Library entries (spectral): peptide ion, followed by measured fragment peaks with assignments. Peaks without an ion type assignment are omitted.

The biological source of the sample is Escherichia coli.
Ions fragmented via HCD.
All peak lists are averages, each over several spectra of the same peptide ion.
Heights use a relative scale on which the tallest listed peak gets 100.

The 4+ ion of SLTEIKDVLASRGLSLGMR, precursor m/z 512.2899
86.097 | 100.0 L/I immonium; 173.129 | 53.0 a2; 72.082 | 28.3 V immonium; 687.881 | 21.6 y13^2; 84.081 | 20.7 K-NH3 immonium; 524.291 | 14.4 y10^2; 751.927 | 14.4 y14^2; 231.098 | 13.9 int(TE); 580.833 | 13.0 y11^2; 175.119 | 11.9 y1;
630.367 | 10.5 y12^2; 201.124 | 9.4 b2; 203.103 | 9.0 int(TE-CO); 808.470 | 7.8 y15^2; 84.045 | 7.1 E-H2O immonium; 102.055 | 4.3 E immonium; 104.053 | 4.1 M immonium; 616.015 | 3.8 y17^3; 488.773 | 3.5 y9^2; 74.061 | 3.4 T immonium;
363.180 | 3.1 y3; 187.144 | 3.1 int(LT-CO); 88.040 | 3.1 D immonium; 242.187 | 3.0 int(IK); 215.139 | 3.0 int(LT); 733.403 | 2.6 y7; 112.087 | 2.4 R-NH3 immonium; 743.418 | 2.3 y14-NH3^2; 158.093 | 2.2 y1-NH3; 197.129 | 2.1 int(LT-H2O);
539.317 | 2.1 y15^3; 183.113 | 1.9 b2-H2O
How sure: near certain